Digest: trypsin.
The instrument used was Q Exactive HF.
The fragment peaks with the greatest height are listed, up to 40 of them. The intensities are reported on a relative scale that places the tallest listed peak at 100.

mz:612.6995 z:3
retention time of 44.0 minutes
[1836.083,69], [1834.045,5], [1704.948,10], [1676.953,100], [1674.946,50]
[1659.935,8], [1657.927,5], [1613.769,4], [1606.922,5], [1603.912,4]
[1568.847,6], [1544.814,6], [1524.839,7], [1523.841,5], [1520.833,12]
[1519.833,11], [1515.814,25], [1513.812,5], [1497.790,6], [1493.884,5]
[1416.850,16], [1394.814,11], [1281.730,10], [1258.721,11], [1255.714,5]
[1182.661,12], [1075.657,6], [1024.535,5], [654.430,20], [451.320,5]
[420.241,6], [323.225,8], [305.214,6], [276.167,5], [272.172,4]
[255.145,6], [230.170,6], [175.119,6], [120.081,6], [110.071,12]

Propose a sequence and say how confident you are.
[TMTpro]-DGTK[TMTpro]GDVLVAPR
Match probability: 99%
Also possible: none in contention

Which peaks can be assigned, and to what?
175.119 [y1], 255.145 [y2-NH3], 272.172 [y2], 305.214 [whole tag], 420.241 [b1], 654.430 [y6], 1182.661 [b6], 1281.730 [b7], 1394.814 [b8], 1416.850 [y11], 1493.884 [b9], 1836.083 [p]

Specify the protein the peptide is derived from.
Mitochondrial tRNA-specific 2-thiouridylase 1 (Trmu, B1WC37), residues 307 to 318.